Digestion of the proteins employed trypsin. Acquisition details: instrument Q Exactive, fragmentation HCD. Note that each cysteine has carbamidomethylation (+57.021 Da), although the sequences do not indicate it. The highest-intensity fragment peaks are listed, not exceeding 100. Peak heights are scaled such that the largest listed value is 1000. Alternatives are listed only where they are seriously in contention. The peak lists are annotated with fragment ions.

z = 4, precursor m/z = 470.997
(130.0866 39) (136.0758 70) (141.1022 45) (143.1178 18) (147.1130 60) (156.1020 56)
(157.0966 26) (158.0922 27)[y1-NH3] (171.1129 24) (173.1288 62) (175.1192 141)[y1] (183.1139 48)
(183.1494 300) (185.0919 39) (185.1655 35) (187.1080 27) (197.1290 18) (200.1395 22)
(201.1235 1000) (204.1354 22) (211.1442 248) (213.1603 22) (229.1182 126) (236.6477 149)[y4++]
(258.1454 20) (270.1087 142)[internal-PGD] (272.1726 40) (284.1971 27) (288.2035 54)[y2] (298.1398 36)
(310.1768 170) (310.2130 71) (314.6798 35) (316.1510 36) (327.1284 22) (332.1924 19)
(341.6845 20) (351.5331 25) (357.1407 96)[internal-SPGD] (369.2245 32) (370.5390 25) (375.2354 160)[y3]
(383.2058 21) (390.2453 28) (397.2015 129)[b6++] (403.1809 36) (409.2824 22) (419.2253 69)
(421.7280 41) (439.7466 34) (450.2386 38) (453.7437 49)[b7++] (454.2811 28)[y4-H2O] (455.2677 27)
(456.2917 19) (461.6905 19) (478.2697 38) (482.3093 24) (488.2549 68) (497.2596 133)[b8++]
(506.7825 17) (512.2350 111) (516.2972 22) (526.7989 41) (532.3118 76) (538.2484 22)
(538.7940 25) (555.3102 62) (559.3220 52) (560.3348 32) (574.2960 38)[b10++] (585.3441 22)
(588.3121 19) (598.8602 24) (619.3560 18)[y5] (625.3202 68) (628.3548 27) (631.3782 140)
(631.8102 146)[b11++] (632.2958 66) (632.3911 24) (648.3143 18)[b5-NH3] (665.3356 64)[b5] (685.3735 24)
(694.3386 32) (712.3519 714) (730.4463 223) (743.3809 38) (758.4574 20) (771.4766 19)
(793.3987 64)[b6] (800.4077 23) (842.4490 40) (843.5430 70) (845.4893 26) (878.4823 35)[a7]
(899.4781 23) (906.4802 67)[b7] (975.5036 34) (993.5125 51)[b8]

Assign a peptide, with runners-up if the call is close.
IEREHQISPGDFPSLR
Estimated probability: 0.99
Alternatives: none in contention

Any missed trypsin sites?
Missed cleavages: 1; C-terminal to R3.

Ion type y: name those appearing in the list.
y1, y2, y3, y4 and y5.

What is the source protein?
EH domain-containing protein 1 (EHD1, Q9H4M9, Homo sapiens), residues 342 to 357.